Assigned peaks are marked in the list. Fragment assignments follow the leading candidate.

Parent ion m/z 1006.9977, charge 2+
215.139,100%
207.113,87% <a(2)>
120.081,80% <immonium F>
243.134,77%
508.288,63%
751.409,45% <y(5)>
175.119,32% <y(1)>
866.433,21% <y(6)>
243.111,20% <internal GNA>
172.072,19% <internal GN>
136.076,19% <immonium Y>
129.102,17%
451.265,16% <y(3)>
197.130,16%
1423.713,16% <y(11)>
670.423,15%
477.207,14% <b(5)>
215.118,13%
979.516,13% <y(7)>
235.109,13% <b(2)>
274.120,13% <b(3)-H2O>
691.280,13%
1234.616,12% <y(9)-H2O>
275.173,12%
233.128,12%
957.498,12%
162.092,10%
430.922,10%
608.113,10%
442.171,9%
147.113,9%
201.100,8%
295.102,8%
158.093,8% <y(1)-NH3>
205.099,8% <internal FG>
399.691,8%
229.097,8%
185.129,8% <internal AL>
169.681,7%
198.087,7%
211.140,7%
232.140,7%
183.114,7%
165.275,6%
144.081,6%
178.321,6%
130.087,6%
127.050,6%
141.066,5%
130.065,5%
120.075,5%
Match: SFGNALGNC[+57.0215]ILDK[+57.0215]DYLR
Estimated confidence: 0.40
Could also be: SFGNALGNC[+57.0215]ILDKD[+57.0215]YLR (0.30)
Positional isomers that this scan does not fully resolve.

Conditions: Species: Homo sapiens. Conditions of this sample: strain: HEK293T; material: cells; genotype: control shRNA; treatment: RAD52-FLAG bait; extract: anti-FLAG immunoprecipitation. For digestion, trypsin was used. How were the spectra acquired? On Q Exactive, using HCD.